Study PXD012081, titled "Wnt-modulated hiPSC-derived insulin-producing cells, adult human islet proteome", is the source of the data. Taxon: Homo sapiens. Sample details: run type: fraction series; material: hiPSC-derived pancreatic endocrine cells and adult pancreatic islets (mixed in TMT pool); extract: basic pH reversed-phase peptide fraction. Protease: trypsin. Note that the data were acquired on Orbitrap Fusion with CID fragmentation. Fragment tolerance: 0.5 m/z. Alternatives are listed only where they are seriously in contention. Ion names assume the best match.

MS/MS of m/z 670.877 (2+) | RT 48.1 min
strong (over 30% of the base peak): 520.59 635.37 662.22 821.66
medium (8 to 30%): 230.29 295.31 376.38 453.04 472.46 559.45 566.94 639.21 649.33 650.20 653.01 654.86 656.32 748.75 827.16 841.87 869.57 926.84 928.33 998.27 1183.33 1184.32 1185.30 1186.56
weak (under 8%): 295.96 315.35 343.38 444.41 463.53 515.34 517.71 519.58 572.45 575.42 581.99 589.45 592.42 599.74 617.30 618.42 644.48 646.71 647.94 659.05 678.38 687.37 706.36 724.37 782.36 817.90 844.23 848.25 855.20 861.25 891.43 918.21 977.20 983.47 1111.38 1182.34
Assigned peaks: 376.38 [y1], 463.53 [y2], 520.59 [y3], 635.37 [y4], 869.57 [y6], 343.38 [b1], 472.46 [b2], 559.45 [b3], 706.36 [b4], 821.66 [b5], 618.42 [y4-NH3], 315.35 [a1], 444.41 [a2], 662.22 [precursor-H2O^2]
Proposed peptide: (tmt)-LESFN(deam)GSK(tmt) (0.99)
Formula: C54[13C]8H99N11[15N]2O19 | Calculated monoisotopic mass: 1339.7389 Da | Intensity explained: 46% | Order taken from the database: none